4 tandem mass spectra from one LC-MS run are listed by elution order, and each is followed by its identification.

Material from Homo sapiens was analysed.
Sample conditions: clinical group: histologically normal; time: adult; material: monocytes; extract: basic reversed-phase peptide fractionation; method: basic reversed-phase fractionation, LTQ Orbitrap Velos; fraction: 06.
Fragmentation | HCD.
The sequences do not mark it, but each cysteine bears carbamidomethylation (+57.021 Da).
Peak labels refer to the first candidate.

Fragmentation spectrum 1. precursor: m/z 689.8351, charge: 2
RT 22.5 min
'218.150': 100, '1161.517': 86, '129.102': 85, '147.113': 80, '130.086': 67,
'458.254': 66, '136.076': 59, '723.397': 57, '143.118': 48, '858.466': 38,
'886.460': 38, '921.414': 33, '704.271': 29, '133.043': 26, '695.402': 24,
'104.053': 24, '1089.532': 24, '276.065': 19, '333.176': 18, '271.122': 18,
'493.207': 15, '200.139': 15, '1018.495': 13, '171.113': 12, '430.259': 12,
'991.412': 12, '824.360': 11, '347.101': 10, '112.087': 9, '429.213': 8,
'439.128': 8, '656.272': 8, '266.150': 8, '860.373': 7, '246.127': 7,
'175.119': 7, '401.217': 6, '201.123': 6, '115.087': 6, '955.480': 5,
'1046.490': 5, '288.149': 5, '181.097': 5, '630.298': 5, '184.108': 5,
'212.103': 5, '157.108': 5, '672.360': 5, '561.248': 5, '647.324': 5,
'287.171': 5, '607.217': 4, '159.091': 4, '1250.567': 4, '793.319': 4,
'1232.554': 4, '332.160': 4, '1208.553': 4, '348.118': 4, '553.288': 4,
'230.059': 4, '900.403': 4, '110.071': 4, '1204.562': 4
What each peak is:
104.05	Imm-M
112.09	Imm-R-NH3
129.10	y1-H2O+
130.09	y1-NH3+
133.04	Imm-C(cam)
136.08	Imm-Y
143.12	a2+
147.11	y1+
171.11	b2+
200.14	y2-H2O+
201.12	y2-NH3+
218.15	y2+
266.15	internal-PPA
276.07	internal-CD
288.15	internal-MR
332.16	internal-PAY
333.18	y3+
347.10	internal-CDA
429.21	internal-PPAY
430.26	a4+
439.13	internal-YCD
458.25	b4+
493.21	y4+
607.22	internal-PAYCD
656.27	y5+
695.40	a7+
704.27	internal-PPAYCD
723.40	b7+
824.36	y7+
858.47	a8+
886.46	b8+
921.41	y8+
1018.50	a9+
1046.49	b9+
1161.52	b10+
1204.56	a11+
1208.55	y10+
1232.55	b11+
Sequence: GLMRPPAYCDAK
Certainty: 0.99
Other contenders: none found
PTMs: only the fixed ones
Calculated monoisotopic mass: 1377.6533 Da
Mass error: +1.7 ppm
Backbone bonds with an ion: 8 of 11
Taxon: Homo sapiens

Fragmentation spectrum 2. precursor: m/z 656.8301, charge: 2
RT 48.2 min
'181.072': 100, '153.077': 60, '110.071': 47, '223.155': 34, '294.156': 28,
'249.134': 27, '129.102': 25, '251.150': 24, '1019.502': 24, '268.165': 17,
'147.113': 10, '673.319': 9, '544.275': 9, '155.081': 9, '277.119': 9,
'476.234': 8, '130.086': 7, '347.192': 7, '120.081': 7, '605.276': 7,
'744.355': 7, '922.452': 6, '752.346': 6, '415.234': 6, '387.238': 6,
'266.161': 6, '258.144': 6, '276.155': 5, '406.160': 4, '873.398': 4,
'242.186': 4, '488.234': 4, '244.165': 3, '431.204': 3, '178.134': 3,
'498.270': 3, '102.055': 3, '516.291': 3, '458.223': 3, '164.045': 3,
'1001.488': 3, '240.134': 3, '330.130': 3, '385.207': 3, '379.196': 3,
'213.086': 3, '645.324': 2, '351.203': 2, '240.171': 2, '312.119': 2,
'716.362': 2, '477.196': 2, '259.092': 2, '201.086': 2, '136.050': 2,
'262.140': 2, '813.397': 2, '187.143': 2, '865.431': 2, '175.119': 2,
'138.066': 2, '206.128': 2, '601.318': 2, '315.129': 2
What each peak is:
102.06	Imm-E
110.07	Imm-H
120.08	Imm-F
129.10	y1-H2O+
130.09	y1-NH3+
147.11	y1+
153.08	a1+
155.08	internal-PG
181.07	b1+
201.09	internal-EA
258.14	y2-H2O+
259.09	internal-EE
266.16	a2+
268.17	internal-LPG
276.16	y2+
277.12	internal-FE
294.16	b2+
312.12	internal-EEA-H2O
330.13	internal-EEA
347.19	y3+
406.16	internal-FEE
415.23	internal-PGLF
458.22	y4-H2O+
476.23	y4+
477.20	internal-FEEA
544.28	internal-PGLFE
605.28	y5+
673.32	internal-PGLFEE
752.35	y6+
865.43	y7+
922.45	y8+
1001.49	y9-H2O+
1019.50	y9+
Sequence: (+43.01)-HLPGLFEEAEK
Certainty: 0.99
Other contenders: none found
PTMs: carbamylation on the N-terminus
Calculated monoisotopic mass: 1311.6459 Da
Mass error: -0.2 ppm
Backbone bonds with an ion: 10 of 10

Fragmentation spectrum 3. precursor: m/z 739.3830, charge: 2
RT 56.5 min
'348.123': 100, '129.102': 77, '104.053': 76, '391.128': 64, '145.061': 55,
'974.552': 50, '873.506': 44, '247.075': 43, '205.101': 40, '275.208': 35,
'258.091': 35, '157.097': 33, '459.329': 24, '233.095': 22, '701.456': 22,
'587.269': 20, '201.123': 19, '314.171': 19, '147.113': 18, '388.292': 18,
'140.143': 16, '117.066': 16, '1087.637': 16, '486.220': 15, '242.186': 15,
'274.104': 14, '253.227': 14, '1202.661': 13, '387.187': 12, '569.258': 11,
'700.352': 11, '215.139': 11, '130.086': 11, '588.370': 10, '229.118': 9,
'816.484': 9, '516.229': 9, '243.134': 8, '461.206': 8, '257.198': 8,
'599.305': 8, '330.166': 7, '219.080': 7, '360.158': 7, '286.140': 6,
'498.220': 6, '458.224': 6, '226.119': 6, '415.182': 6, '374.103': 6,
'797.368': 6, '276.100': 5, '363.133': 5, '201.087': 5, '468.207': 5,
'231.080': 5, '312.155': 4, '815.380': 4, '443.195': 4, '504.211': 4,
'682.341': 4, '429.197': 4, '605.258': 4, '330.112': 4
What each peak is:
104.05	Imm-M
117.07	a1+
129.10	y1-H2O+
130.09	y1-NH3+
145.06	b1+
147.11	y1+
201.09	internal-EA
201.12	internal-DL-CO
215.14	internal-LT
219.08	internal-MD-CO
229.12	internal-DL
242.19	internal-LK
243.13	internal-LE
247.08	internal-MD
257.20	y2-H2O+
258.09	b2-H2O+
274.10	internal-TGD
275.21	y2+
276.10	b2+
286.14	internal-GDL
312.16	internal-DLT-H2O
314.17	internal-LEA
330.17	internal-DLT
360.16	internal-MDL
363.13	a3+
387.19	internal-DLTG
388.29	y3+
391.13	b3+
415.18	internal-GDLE
429.20	internal-DLEA
459.33	y4+
461.21	internal-MDLT
504.21	b4+
588.37	y5+
605.26	b5+
701.46	y6+
816.48	y7+
873.51	y8+
974.55	y9+
1087.64	y10+
1202.66	y11+
Sequence: (+43.01)-TMDLTGDLEALKK
Certainty: 0.99
Other contenders: none found
PTMs: carbamylation on the N-terminus
Calculated monoisotopic mass: 1476.7494 Da
Mass error: +1.4 ppm
Backbone bonds with an ion: 12 of 12
Taxon: Homo sapiens

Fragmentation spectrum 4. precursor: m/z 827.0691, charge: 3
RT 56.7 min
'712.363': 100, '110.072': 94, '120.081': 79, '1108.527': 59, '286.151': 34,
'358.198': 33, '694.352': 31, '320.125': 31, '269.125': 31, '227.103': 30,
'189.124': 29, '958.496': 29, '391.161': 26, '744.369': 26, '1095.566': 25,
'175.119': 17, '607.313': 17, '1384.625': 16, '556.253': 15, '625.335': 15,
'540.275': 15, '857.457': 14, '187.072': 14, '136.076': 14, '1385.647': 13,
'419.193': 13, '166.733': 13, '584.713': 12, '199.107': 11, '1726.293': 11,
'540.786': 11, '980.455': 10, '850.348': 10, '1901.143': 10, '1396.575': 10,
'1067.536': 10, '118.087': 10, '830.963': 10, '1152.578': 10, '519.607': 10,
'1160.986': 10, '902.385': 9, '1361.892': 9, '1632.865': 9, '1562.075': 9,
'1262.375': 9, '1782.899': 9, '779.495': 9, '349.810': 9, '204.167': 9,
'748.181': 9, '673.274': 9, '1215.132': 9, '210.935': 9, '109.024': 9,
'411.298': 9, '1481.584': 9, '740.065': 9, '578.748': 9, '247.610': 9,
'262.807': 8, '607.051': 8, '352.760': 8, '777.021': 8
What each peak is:
110.07	Imm-H
118.09	y1+
120.08	Imm-F
187.07	internal-DA
189.12	y2+
199.11	internal-PE-CO
227.10	internal-PE
269.13	b2-NH3+
286.15	b2+
320.13	internal-GFD
391.16	internal-GFDA
419.19	internal-VGFD
607.31	y6+
625.34	b5+
694.35	b6-H2O+
712.36	b6+
744.37	y7+
857.46	y8+
958.50	y9+
1095.57	y10+
1108.53	b10+
1384.63	b12+
Sequence: ERPEISPPSDFEHTIHVGFDAV
Certainty: 0.99
Other contenders: none found
PTMs: none
Calculated monoisotopic mass: 2478.1816 Da
Mass error: +1.6 ppm
Backbone bonds with an ion: 11 of 21
Taxon: Homo sapiens